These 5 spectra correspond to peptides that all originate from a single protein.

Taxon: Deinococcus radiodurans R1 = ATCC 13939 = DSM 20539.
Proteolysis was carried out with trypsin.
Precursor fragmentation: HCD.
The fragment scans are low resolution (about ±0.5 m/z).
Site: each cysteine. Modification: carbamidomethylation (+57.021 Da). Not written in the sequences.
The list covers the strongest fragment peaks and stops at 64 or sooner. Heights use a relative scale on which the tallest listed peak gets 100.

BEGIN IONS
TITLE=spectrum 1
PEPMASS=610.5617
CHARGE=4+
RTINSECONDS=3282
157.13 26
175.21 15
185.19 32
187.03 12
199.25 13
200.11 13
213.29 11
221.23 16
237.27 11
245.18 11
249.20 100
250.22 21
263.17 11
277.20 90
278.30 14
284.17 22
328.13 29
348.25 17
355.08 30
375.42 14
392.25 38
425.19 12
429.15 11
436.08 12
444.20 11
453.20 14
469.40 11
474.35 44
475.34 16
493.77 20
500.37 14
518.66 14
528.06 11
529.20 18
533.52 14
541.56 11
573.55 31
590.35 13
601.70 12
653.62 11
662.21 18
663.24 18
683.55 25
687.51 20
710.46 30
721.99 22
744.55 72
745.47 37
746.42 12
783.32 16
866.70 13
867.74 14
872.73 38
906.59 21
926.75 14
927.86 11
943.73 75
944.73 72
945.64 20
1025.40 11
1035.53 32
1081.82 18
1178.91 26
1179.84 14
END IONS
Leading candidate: M(ox)EDPTVKPM(ox)LSPSQGVHVVVEK
ID confidence: 99%
Fragment ions: 249.20: a2 | 277.20: b2 | 375.42: y3 | 392.25: b3 | 474.35: y4 | 475.34: y4 iso1 | 541.56: y10++ | 573.55: y5 | 590.35: b5 | 710.46: y6 | 866.70: y8 | 1081.82: y10 | 1178.91: y11 | 1179.84: y11 iso1

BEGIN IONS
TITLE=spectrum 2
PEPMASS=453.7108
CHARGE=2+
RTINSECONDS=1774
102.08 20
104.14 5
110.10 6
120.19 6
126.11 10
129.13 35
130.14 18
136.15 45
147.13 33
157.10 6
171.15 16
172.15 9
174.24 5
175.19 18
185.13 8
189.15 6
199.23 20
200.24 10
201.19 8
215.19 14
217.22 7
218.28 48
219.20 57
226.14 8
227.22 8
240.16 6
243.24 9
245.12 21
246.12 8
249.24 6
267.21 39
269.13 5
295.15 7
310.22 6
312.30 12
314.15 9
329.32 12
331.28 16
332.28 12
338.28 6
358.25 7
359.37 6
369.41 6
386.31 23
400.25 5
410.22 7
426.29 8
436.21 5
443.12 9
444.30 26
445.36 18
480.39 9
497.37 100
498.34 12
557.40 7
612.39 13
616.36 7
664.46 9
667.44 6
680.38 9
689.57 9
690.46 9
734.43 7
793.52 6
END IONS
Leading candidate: YMDPAPGR
ID confidence: 95%
Fragment ions: 104.14: M immonium | 157.10: y1-H2O | 175.19: y1 | 215.19: y2-NH3 | 249.24: y5++ | 267.21: a2 | 295.15: b2 | 312.30: y3-NH3 | 329.32: y3 | 400.25: y4 | 410.22: b3 | 480.39: y5-NH3 | 497.37: y5 | 498.34: y5 iso1 | 612.39: y6

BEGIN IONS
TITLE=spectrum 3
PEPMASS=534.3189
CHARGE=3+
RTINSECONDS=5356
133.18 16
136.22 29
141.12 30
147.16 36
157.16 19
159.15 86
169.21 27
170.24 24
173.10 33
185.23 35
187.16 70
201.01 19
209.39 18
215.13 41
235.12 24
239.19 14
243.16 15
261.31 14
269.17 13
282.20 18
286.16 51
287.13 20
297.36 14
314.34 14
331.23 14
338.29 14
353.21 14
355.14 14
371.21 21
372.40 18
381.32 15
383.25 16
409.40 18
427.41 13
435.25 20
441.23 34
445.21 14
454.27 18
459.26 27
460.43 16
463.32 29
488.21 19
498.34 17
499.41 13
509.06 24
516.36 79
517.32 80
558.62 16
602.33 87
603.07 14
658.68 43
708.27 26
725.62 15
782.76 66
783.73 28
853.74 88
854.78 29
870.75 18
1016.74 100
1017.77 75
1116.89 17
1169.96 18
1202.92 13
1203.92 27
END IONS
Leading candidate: ADVLSVYAGLRPLVK
ID confidence: 99%
Fragment ions: 136.22: Y immonium | 147.16: y1 | 159.15: a2 | 169.21: b2-H2O | 187.16: b2 | 286.16: b3 | 381.32: b4-H2O | 427.41: y8++ | 509.06: y9++ | 558.62: y10++ | 602.33: y11++ | 658.68: y12++ | 708.27: y13++ | 725.62: y6 | 782.76: y7 | 783.73: y7 iso1 | 853.74: y8 | 854.78: y8 iso1 | 1016.74: y9 | 1017.77: y9 iso1 | 1202.92: y11

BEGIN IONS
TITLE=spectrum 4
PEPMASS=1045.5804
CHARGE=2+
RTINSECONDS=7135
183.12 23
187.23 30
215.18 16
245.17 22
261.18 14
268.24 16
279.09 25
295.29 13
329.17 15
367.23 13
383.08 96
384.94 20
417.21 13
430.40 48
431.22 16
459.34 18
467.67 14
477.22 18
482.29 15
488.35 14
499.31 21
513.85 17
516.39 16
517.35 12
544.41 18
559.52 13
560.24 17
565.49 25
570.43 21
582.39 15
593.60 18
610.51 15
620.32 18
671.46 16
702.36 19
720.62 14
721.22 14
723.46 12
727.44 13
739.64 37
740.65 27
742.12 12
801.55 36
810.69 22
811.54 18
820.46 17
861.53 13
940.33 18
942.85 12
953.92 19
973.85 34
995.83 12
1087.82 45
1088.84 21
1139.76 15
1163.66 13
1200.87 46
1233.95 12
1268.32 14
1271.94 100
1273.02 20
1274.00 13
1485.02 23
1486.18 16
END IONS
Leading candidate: TLEDFGGVALNYAPVIGLIK
ID confidence: 99%
Fragment ions: 187.23: a2 | 215.18: b2 | 430.40: y4 | 431.22: y4 iso1 | 459.34: b4 | 544.41: y10++ | 702.36: b7-H2O | 739.64: y7 | 801.55: b8-H2O | 810.69: y8 | 973.85: y9 | 1087.82: y10 | 1088.84: y10 iso1 | 1200.87: y11 | 1271.94: y12 | 1273.02: y12 iso1 | 1485.02: y15 | 1486.18: y15 iso1

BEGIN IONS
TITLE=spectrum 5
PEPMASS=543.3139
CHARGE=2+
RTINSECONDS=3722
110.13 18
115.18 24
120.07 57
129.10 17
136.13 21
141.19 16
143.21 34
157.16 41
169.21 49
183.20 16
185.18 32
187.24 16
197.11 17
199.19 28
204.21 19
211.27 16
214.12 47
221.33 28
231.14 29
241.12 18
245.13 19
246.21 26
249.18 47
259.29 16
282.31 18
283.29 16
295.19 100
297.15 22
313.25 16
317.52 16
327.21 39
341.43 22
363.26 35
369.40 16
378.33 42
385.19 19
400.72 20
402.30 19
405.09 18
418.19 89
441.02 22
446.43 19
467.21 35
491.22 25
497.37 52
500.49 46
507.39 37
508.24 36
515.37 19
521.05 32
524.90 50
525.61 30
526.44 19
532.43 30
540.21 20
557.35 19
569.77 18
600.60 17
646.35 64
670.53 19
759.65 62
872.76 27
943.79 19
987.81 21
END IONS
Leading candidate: AAAILAEELGK
ID confidence: 99%
Fragment ions: 115.18: a2 | 129.10: y1-H2O | 143.21: b2 | 204.21: y2 | 214.12: b3 | 327.21: b4 | 557.35: y5-H2O | 646.35: y6

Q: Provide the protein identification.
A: Glycerol-3-phosphate dehydrogenase (DR_1019, Q9RVK8).

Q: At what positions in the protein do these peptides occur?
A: TLEDFGGVALNYAPVIGLIK (181-200), MEDPTVKPMLSPSQGVHVVVEK (240-261), YMDPAPGR (323-330), ADVLSVYAGLRPLVK (331-345), AAAILAEELGK (491-501).

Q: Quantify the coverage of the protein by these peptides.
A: They account for 76 of the protein's 522 residues (15%).